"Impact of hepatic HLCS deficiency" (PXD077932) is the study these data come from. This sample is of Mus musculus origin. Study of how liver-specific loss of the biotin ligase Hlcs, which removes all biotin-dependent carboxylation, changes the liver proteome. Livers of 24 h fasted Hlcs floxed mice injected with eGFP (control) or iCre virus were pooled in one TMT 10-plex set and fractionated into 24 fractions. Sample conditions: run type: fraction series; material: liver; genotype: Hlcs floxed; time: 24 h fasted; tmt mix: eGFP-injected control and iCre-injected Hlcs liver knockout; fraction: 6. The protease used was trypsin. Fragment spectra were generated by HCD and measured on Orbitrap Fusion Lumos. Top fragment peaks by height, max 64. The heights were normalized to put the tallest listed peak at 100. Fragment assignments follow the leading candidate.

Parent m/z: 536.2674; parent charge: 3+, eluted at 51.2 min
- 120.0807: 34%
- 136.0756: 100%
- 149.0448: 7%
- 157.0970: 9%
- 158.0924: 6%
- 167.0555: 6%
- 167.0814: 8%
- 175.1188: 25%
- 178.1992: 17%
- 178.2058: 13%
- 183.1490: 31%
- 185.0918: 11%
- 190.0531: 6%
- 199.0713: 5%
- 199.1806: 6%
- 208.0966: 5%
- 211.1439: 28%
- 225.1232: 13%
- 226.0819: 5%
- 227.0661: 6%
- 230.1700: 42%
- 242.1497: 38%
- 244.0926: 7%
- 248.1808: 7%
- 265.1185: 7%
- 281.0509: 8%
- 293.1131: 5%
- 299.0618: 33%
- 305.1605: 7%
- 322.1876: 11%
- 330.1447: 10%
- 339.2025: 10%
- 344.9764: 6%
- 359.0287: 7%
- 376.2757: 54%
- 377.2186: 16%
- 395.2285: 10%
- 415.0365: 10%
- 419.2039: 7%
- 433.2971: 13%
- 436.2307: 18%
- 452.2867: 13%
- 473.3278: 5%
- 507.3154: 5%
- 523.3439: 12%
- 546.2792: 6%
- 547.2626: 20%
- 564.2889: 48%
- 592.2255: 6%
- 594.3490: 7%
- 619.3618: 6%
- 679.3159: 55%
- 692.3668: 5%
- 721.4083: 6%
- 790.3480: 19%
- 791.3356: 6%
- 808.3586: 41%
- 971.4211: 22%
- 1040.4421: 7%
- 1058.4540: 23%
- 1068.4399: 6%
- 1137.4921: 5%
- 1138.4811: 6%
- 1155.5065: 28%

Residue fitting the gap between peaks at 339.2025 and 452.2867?
The residue mass of leucine or isoleucine (L/I) is 113.0841, which matches the gap of 113.0842.

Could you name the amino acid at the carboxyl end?
Arginine, symbol R.

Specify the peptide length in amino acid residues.
Peptide length = 13 residues.

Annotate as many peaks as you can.
175.1188: y1 +R; 322.1876: y2 +F; 436.2307: y3 +N; 564.2889: y4 +Q; 679.3159: y5 +D; 808.3586: y6 +E; 971.4211: y7 +Y; 1058.4540: y8 +S; 1155.5065: y9 +P; 242.1497: b2 +IQ; 339.2025: b3 +P; 452.2867: b4 +L; 158.0924: y1-17; 305.1605: y2-17; 419.2039: y3-17; 546.2792: y4-18; 547.2626: y4-17; 790.3480: y6-18; 791.3356: y6-17; 1040.4421: y8-18; 1137.4921: y9-18; 1138.4811: y9-17; 225.1232: b2-17; 157.0970: PS-28 internal; 167.0814: PS-18 internal; 183.1490: PL-28 internal; 185.0918: PS internal; 211.1439: PL internal; 244.0926: DQ internal; 265.1185: YE-28 internal; 293.1131: YE internal; 395.2285: PLPS internal; 592.2255: PSYED internal; 120.0807: immonium F; 136.0756: immonium Y

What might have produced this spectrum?
IQPLPSYEDQNFR [99%]

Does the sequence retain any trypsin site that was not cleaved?
Missed sites: 0.